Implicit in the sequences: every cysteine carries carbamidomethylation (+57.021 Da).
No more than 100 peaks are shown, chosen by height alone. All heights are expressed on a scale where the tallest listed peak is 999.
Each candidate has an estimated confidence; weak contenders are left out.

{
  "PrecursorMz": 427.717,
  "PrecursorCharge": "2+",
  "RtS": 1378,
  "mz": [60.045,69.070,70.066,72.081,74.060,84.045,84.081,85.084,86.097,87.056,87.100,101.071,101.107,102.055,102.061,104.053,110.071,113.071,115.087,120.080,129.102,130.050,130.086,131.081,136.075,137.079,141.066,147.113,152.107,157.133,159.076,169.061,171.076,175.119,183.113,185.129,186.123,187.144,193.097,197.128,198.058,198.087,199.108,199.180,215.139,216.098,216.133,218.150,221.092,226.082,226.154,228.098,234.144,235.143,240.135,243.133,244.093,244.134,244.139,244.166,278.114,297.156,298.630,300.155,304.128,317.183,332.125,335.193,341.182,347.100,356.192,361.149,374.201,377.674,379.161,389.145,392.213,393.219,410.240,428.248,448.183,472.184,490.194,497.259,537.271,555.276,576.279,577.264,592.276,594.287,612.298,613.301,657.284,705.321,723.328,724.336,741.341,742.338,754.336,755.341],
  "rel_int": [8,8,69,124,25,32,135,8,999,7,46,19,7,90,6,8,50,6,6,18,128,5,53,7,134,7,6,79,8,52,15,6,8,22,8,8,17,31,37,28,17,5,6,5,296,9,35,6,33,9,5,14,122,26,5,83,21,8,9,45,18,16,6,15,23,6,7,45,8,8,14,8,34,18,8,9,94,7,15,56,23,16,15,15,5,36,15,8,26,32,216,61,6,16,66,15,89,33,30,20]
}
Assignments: 60.05 [Imm-S] | 74.06 [Imm-T] | 84.05 [Imm-E-H2O] | 84.08 [Imm-K-NH3] | 85.08 [Imm-K-NH3 13C] | 86.10 [Imm-L/I] | 87.10 [Imm-L/I 13C] | 101.11 [Imm-K] | 102.06 [Imm-E] | 129.10 [y1-H2O] | 130.09 [y1-NH3] | 131.08 [internal GT-CO] | 136.08 [Imm-Y] | 137.08 [Imm-Y 13C] | 141.07 [internal GT-H2O] | 147.11 [y1] | 159.08 [internal GT] | 193.10 [internal GY-CO] | 215.14 [a2] | 216.13 [y2-H2O] | 221.09 [internal GY] | 234.14 [y2] | 243.13 [b2] | 244.13 [b2 13C] | 244.14 [b2 13C] | 278.11 [internal GYG] | 300.16 [b3] | 317.18 [y3-H2O] | 335.19 [y3] | 374.20 [y4-H2O] | 379.16 [internal GYGT] | 392.21 [y4] | 393.22 [y4 13C] | 537.27 [y5-H2O] | 555.28 [y5] | 594.29 [y6-H2O] | 612.30 [y6] | 613.30 [y6 13C] | 723.33 [y7-H2O] | 724.34 [y7-H2O 13C] | 741.34 [y7] | 742.34 [y7 13C]
Best candidate: LEGYGTSK, secure
Modifications: none | Monoisotopic mass: 853.4181 Da | Explained intensity: 75% | Cleavages seen: 7 of 7 | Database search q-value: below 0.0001 | Protein: Uncharacterized protein (MEDL_51380, A0A8S3UDI1) | Order not fixed by the main ion series: none

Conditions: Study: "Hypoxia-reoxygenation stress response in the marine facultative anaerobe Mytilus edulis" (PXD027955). The sample was taken from Mytilus edulis. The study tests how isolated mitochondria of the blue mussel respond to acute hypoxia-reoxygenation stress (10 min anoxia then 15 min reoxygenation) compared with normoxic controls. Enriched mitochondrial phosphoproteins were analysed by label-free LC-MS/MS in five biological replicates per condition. The sample: material: digestive gland mitochondria; extract: phosphoprotein enrichment; treatment: normoxic control. Digestion of the proteins employed trypsin. Spectra from Q Exactive.